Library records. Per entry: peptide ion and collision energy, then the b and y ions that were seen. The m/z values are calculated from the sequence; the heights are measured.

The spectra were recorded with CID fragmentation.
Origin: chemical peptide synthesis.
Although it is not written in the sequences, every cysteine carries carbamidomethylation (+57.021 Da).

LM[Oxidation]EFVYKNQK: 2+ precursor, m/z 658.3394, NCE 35
261.127 | 214 [b2]; 275.171 | 48 [y2]; 389.214 | 476 [y3]; 390.169 | 297 [b3]; 463.758 | 59 [y7(2+)]
517.309 | 392 [y4]; 521.257 | 24 [b8(2+)]; 528.280 | 321 [y8(2+)]; 537.238 | 262 [b4]; 585.287 | 83 [b9(2+)]
601.797 | 476 [y9(2+)]; 636.306 | 345 [b5]; 680.373 | 999 [y5]; 779.441 | 535 [y6]; 799.370 | 214 [b6]
926.509 | 571 [y7]; 927.464 | 369 [b7]; 1041.507 | 107 [b8]; 1055.552 | 916 [y8]; 1169.566 | 166 [b9]

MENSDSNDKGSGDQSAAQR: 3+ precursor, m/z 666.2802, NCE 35
261.090 | 140 [b2]; 303.178 | 20 [y2]; 374.215 | 70 [y3]; 375.133 | 60 [b3]; 416.699 | 10 [y8(2+)]
445.252 | 110 [y4]; 462.165 | 30 [b4]; 488.726 | 20 [y10(2+)]; 532.284 | 180 [y5]; 552.773 | 70 [y11(2+)]
577.192 | 70 [b5]; 583.225 | 20 [b11(2+)]; 610.287 | 20 [y12(2+)]; 611.736 | 10 [b12(2+)]; 660.342 | 40 [y6]
710.824 | 230 [y14(2+)]; 733.278 | 70 [b14(2+)]; 768.338 | 210 [y15(2+)]; 775.369 | 30 [y7]; 776.794 | 40 [b15(2+)]
811.854 | 270 [y16(2+)]; 812.313 | 220 [b16(2+)]; 832.391 | 70 [y8]; 868.875 | 999 [y17(2+)]; 893.294 | 30 [b8]
919.423 | 20 [y9]; 933.396 | 320 [y18(2+)]; 976.444 | 50 [y10]; 1021.389 | 10 [b9]; 1078.411 | 20 [b10]

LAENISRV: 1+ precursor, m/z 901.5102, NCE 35
314.171 | 10 [b3]; 361.219 | 30 [y3]; 428.214 | 100 [b4]; 474.303 | 40 [y4]; 541.298 | 140 [b5]
588.346 | 999 [y5]; 628.330 | 40 [b6]; 717.389 | 60 [y6]; 784.431 | 470 [b7]; 788.426 | 40 [y7]

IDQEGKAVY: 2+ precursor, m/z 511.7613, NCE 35
182.081 | 440 [y1]; 281.150 | 130 [y2]; 333.676 | 50 [y6(2+)]; 371.690 | 10 [b7(2+)]; 421.224 | 160 [b8(2+)]
486.219 | 20 [b4]; 537.303 | 20 [y5]; 666.346 | 40 [y6]; 671.336 | 20 [b6]; 742.373 | 200 [b7]
841.441 | 999 [b8]

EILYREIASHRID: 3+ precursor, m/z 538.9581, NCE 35
243.134 | 70 [b2]; 247.129 | 40 [y2]; 270.648 | 190 [y4(2+)]; 314.164 | 270 [y5(2+)]; 338.195 | 120 [b5(2+)]
349.683 | 340 [y6(2+)]; 356.218 | 10 [b3]; 403.230 | 160 [y3]; 406.225 | 360 [y7(2+)]; 459.258 | 70 [b7(2+)]
470.746 | 30 [y8(2+)]; 494.777 | 300 [b8(2+)]; 519.281 | 10 [b4]; 540.289 | 80 [y4]; 548.797 | 210 [y9(2+)]
606.822 | 30 [b10(2+)]; 627.321 | 829 [y5]; 630.328 | 430 [y10(2+)]; 684.873 | 30 [b11(2+)]; 686.870 | 999 [y11(2+)]
698.358 | 809 [y6]; 741.415 | 10 [b12(2+)]; 743.412 | 60 [y12(2+)]; 804.425 | 100 [b6]; 811.442 | 30 [y7]
917.509 | 30 [b7]; 988.546 | 30 [b8]

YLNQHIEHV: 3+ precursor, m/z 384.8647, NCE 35
249.140 | 290 [y4(2+)]; 277.155 | 100 [b2]; 317.669 | 20 [y5(2+)]; 328.661 | 10 [b5(2+)]; 438.720 | 999 [y7(2+)]
495.262 | 310 [y8(2+)]; 497.272 | 30 [y4]; 518.254 | 80 [b8(2+)]; 519.256 | 40 [b4]; 634.331 | 30 [y5]